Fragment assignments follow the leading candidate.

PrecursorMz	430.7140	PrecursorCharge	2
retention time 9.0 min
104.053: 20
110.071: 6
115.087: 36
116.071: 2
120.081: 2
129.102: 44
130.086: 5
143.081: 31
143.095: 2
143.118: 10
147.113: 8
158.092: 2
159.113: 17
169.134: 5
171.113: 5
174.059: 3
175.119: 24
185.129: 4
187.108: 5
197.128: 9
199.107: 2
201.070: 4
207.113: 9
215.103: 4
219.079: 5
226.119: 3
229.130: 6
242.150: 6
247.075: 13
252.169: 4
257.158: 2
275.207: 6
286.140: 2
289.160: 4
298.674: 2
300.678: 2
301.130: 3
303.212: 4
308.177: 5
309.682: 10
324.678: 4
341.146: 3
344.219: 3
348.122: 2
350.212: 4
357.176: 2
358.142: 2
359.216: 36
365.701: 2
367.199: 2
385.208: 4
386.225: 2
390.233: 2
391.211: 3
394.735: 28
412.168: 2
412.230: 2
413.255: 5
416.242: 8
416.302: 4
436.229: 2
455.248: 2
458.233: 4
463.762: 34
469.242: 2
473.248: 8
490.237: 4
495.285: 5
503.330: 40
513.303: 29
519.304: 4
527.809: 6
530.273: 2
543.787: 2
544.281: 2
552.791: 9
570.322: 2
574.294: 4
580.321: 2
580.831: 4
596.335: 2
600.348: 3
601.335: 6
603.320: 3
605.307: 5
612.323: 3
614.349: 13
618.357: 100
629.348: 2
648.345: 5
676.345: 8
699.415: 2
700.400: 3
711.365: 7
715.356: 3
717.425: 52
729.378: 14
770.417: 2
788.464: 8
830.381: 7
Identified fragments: 147.11 y(1) +K | 513.30 y(5) | 257.16 y(5)(2+) | 614.35 y(6) +T | 729.38 y(7) +D | 247.08 b(2) +MD | 348.12 b(3) +T | 129.10 y(1)-H2O | 130.09 y(1)-NH3 | 596.34 y(6)-H2O | 298.67 y(6)-H2O(2+) | 711.37 y(7)-H2O | 219.08 a(2) | 104.05 immonium M
Sequence: MDTPPTAK
Confidence: 90%
PTMs: none; Calculated mass: 859.4110 Da; Error: +2.9 ppm; Explained intensity: 19%; Cleavages seen: 4 of 7; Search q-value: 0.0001; From protein: Nudix hydrolase domain-containing protein (Amuc_0467, B2UNT5); Organism: Akkermansia muciniphila; Order not shown by the fragments: P4-A7
Likely co-fragmented peptide: SVDRFAPQDKK (3+, m/z 430.90): 187.11 b(2) | 275.21 y(2) | 390.23 y(3) | 458.23 b(4) | 605.31 b(5) | 676.35 b(6)

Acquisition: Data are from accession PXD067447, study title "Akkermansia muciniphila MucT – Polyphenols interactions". Sampled organism(s): Akkermansia muciniphila ATCC BAA-835. Conditions of this sample: strain: MucT (ATCC BAA-835); material: cells; medium: basal medium; treatment: vehicle control; time: 12 h. Digestion of the proteins employed trypsin. Run on Orbitrap Exploris 480, fragmented with HCD.